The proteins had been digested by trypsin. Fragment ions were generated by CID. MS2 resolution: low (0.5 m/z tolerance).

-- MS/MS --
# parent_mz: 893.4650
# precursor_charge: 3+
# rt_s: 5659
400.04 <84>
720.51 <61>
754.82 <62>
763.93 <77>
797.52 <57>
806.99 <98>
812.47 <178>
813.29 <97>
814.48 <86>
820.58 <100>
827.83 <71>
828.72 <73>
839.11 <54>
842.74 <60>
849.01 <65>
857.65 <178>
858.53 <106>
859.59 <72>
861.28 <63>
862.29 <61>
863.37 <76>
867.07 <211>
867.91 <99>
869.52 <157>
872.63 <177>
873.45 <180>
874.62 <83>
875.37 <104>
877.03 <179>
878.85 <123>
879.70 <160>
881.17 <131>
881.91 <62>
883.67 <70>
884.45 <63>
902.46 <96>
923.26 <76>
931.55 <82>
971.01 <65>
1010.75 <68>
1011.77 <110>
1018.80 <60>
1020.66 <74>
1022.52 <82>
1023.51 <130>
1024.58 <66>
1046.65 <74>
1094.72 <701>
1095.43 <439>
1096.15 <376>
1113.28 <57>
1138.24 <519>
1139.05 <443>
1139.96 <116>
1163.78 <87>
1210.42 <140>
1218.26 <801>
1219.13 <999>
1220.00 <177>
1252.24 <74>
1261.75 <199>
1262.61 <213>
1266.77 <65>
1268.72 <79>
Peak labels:
400.04,y4
1023.51,y9
931.55,y17++
1094.72,y21++
1138.24,y22++ +S
1218.26,y23++ +C(cam)
812.47,y23+++
1261.75,y24++ +S
828.72,b16++
1024.58,y9 M+1
Match: (cam)-VSC(cam)SPASAQLLSVLQGLMHLEPAGR
Confidence: moderate, 65%
Precursor neutral mass: 2677.373 Da